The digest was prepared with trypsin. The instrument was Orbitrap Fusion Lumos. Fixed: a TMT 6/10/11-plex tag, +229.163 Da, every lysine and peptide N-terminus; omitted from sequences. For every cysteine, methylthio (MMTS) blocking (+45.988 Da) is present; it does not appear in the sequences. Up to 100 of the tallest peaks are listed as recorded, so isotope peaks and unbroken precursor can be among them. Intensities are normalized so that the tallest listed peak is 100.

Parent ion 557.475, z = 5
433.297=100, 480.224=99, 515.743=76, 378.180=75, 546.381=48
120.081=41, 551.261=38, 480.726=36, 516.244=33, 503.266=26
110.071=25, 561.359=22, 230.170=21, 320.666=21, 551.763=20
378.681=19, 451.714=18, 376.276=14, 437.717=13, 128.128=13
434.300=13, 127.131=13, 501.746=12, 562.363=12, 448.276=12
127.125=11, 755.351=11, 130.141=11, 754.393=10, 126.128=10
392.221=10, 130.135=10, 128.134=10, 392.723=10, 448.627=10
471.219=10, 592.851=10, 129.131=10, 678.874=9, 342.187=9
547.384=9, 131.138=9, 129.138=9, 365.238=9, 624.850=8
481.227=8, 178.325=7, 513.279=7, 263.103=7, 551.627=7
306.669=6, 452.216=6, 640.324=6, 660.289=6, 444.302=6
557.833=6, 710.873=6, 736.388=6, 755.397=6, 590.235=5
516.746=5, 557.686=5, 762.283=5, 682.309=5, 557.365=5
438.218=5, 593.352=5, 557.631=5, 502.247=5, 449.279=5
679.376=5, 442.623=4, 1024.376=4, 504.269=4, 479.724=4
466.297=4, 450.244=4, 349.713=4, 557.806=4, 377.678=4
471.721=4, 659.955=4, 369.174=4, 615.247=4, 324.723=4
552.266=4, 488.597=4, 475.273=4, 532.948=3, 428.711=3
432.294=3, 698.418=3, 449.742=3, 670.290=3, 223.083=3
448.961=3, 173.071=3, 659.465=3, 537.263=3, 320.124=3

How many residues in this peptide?
Length: 22 residues.

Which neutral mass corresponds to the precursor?
Result 2782.339 Da; calc: (m/z − 1.00728) × 5.

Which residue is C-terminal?
Lysine, K.

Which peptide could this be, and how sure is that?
{"SGEHDFGAAFDGDGDRNM[Oxidation]ILGK": "99%"}

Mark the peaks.
376.28,y1
433.30,y2
546.38,y3
659.47,y4
624.85,y9^2
710.87,y11^2
503.27,b3
640.32,b4
320.67,b4^2
755.35,b5
378.18,b5^2
451.71,b6^2
480.22,b7^2
515.74,b8^2
551.26,b9^2
682.31,b11^2
659.96,b17^3
592.85,y9-CH4SO^2
678.87,y11-CH4SO^2
369.17,b5-H2O^2
471.22,b7-H2O^2
475.27,a3
263.10,int. DF
320.12,int. DFG
110.07,Imm-H
120.08,Imm-F
230.17,intact tag
126.13,reporter
127.13,reporter
127.13,reporter
128.13,reporter
128.13,reporter
129.13,reporter
129.14,reporter
130.14,reporter
130.14,reporter
131.14,reporter
378.68,b5^2 13C
434.30,y2 13C
452.22,b6^2 13C
471.72,b7-H2O^2 13C
480.73,b7^2 13C
481.23,b7^2 13C2
504.27,b3 13C
516.24,b8^2 13C
516.75,b8^2 13C2
547.38,y3 13C
551.76,b9^2 13C
552.27,b9^2 13C2
593.35,y9-CH4SO^2 13C
660.29,b17^3 13C
679.38,y11-CH4SO^2 13C

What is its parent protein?
Phosphoglucomutase-1 (Pgm1, Q9D0F9), residues 278 to 299.

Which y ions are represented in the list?
y1, y2, y3, y4, y9 and y11.

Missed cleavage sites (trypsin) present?
1; cleavage was missed after R16.

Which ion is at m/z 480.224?
The annotation at m/z 480.224 is b7^2, which stands for the first 7 residues (SGEHDFG), charge 2+.